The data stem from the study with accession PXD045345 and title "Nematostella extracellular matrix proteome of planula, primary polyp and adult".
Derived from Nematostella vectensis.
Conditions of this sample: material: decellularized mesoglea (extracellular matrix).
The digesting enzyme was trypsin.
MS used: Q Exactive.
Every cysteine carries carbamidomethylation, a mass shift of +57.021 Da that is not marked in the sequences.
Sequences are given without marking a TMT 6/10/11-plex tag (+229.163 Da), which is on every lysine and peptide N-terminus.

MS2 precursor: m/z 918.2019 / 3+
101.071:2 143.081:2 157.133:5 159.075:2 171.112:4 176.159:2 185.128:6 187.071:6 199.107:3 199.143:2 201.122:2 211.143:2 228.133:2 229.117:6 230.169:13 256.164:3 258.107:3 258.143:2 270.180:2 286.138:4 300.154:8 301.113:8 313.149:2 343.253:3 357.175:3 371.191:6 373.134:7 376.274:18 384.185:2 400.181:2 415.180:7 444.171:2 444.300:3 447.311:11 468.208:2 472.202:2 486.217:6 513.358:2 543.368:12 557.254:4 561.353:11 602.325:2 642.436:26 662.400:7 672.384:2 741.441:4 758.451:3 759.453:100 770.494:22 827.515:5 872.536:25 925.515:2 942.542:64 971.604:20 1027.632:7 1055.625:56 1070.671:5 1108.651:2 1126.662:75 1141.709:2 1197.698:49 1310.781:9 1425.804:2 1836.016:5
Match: LTVVQGDIAAIDADAVVLPTNAK
Confidence: near certain
Modifications: only the fixed ones
Elemental formula: C117[13C]8H212N28[15N]2O38
Calculated monoisotopic mass: 2751.5788 Da
Bond coverage: 21 of 22
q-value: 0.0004
Measured neutral mass: 2751.584 Da
Identified fragments:
101.071 imm(Q)
143.081 internal-AA
157.133 internal-IA-CO
159.075 internal-DA-CO
171.112 internal-AV
185.128 internal-IA
187.071 internal-DA
199.107 internal-PT
199.143 internal-VV
201.122 internal-TV
211.143 internal-LP
228.133 internal-VQ
229.117 internal-DI
230.169 tag ion
256.164 internal-IAA
258.107 internal-ADA
270.180 internal-AVV
286.138 internal-GDI
300.154 internal-DIA
301.113 internal-QGD
313.149 internal-PTN
343.253 b1+
357.175 internal-GDIA
371.191 internal-DIAA
373.134 internal-DADA
376.274 y1+
384.185 internal-PTNA
400.181 internal-VQGD
415.180 internal-IDAD
444.300 b2+
447.311 y2+
543.368 b3+
561.353 y3+
642.436 b4+
662.400 y4+
741.441 y5-H2O+
759.453 y5+
770.494 b5+
827.515 b6+
872.536 y6+
925.515 b7-NH3+
942.542 b7+
971.604 y7+
1027.632 a8+
1055.625 b8+
1070.671 y8+
1108.651 b9-H2O+
1126.662 b9+
1141.709 y9+
1197.698 b10+
1310.781 b11+
1425.804 b12+